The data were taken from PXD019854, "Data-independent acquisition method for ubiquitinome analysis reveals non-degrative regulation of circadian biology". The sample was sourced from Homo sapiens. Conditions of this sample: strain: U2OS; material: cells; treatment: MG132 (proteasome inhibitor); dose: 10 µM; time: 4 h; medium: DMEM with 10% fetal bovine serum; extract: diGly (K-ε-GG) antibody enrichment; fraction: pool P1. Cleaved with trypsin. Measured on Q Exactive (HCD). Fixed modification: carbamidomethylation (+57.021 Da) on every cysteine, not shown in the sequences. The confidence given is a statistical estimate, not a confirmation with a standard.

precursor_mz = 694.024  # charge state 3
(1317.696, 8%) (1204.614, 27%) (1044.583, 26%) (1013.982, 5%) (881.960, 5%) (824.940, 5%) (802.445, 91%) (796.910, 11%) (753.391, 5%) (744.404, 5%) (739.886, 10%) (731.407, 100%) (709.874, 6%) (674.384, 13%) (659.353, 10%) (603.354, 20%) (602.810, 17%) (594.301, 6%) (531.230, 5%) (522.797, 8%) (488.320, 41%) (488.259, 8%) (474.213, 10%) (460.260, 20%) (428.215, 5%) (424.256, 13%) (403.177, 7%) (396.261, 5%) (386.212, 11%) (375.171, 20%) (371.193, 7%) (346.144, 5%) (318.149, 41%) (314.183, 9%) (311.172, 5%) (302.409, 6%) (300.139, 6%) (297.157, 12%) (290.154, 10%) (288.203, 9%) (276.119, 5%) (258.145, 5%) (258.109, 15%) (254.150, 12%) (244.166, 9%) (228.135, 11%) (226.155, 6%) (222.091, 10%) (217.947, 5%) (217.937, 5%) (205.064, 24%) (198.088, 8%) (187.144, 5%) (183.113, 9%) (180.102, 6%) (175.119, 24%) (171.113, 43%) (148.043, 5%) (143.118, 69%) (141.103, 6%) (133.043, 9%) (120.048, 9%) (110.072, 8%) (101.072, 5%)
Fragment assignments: 175.119 = y1 | 288.203 = y2 | 488.320 = y4 | 674.384 = y6 | 731.407 = y7 | 802.445 = y8 | 1044.583 = y9 | 522.797 = y9²⁺ | 1204.614 = y10 | 602.810 = y10²⁺ | 1317.696 = y11 | 659.353 = y11²⁺ | 709.874 = y12²⁺ | 753.391 = y13²⁺ | 796.910 = y14²⁺ | 881.960 = y16²⁺ | 171.113 = b2 | 318.149 = b3 | 375.171 = b4 | 488.259 = b5 | 594.301 = y10-NH3²⁺ | 254.150 = b3-CH4SO | 300.139 = b3-H2O | 311.172 = b4-CH4SO | 424.256 = b5-CH4SO | 143.118 = a2 | 290.154 = a3 | 460.260 = a5 | 205.064 = int M(ox)G | 258.109 = int SST-H2O | 258.145 = int GIS | 276.119 = int SST | 314.183 = int K(gg)A | 403.177 = int CK(gg) | 474.213 = int CK(gg)A | 133.043 = C(cam) immonium
Leading candidate: GLM(ox)GISSTLCK(gg)AGADSLLR
Match confidence: firm, 99%
Elemental formula: C85H150N26O30S2
Calculated monoisotopic mass: 2079.0453 Da
Intensity explained: 78%
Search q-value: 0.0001
From protein: NF-kappa-B inhibitor epsilon (NFKBIE, O00221)
Position in protein: 448-466
Taxon: Homo sapiens
Observed mass: 2079.050 Da
Stretches of unproven order: G1-L2, A14-D15, S16-L17